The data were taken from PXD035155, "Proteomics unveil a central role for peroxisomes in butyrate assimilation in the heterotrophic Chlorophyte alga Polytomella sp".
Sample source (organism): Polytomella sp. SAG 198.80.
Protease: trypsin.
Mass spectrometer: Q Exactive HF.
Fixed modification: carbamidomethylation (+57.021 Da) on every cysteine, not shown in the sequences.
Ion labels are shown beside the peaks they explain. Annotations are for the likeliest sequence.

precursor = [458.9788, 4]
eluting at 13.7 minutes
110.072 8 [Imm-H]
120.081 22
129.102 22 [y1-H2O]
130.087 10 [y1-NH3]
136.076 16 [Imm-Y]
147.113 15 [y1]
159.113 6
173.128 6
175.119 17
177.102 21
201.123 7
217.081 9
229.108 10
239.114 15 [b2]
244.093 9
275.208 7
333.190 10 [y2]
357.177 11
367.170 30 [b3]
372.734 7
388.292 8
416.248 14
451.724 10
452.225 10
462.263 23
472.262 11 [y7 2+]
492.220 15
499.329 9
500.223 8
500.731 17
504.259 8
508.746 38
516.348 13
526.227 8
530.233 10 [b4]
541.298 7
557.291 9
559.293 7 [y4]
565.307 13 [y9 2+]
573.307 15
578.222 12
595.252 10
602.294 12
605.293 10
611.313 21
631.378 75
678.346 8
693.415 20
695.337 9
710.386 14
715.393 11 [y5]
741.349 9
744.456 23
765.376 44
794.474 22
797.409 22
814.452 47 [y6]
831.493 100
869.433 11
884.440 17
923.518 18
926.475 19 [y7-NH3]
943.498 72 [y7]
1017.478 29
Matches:
  THQYSSSVEVRPEWK [very high, 99%]
Modified residues: none | Chemical formula: C81H121N23O26 | Theoretical neutral mass: 1831.8853 Da | Error: +0.4 ppm | Cleavages seen: 10 of 14 | Order not shown by the fragments: T1-H2, S7-V8, P12-E13